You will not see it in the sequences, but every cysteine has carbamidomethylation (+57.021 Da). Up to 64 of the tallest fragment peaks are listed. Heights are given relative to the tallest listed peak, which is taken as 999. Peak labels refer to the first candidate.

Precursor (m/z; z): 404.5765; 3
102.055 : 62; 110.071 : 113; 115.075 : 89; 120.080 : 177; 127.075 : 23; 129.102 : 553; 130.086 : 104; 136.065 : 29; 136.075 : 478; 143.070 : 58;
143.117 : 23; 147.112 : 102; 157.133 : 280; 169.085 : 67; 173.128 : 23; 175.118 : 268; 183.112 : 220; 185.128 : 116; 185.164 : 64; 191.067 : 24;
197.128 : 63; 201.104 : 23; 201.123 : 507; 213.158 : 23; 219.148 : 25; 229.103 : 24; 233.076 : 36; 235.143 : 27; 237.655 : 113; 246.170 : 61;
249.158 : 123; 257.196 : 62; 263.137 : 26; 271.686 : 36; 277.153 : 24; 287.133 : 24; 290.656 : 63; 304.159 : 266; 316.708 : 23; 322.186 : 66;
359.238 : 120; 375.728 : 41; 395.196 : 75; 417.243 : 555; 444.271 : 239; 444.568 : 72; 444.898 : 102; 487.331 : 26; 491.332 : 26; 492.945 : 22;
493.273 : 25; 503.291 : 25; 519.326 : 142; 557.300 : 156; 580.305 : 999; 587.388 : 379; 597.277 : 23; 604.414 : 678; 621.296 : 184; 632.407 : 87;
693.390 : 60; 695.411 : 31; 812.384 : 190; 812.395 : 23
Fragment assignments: 175.118 = y1; 304.159 = y2; 417.243 = y3; 580.305 = y4; 290.656 = y4²⁺; 693.390 = y5; 257.196 = b2; 129.102 = b2²⁺; 519.326 = b4; 632.407 = b5; 316.708 = b5²⁺; 287.133 = y2-NH3; 491.332 = a4; 604.414 = a5; 185.164 = int(VI-CO); 213.158 = int(VI); 235.143 = int(YV-CO); 249.158 = int(IY-CO); 263.137 = int(YV); 277.153 = int(IY); 102.055 = Imm-E; 136.075 = Imm-Y
First choice: KKYVIYIER
Probability: 99%
Also possible: none
PTMs: none; Calculated mass: 1210.7074 Da; Cleavages seen: 6 of 8; Measured neutral mass: 1210.708 Da

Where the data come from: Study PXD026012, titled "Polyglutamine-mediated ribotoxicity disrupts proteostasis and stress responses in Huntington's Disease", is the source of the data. Species in the dataset: Homo sapiens and Mus musculus. The study asks how polyglutamine-expanded huntingtin disrupts translation, leading to ribosome pausing, collisions and eIF5A depletion in Huntington's disease models. Proteomics was done on isolated polysomes, including RNase-digested polysomes, and on detergent-resistant aggregate fractions from HD mouse brain and cultured cells. Recorded for this sample: method: HCD, Orbitrap MS/MS peak list (MaxQuant). Proteins were cut into peptides with trypsin. Fragment m/z values are singly charged equivalents where a charge could be assigned, and as recorded otherwise.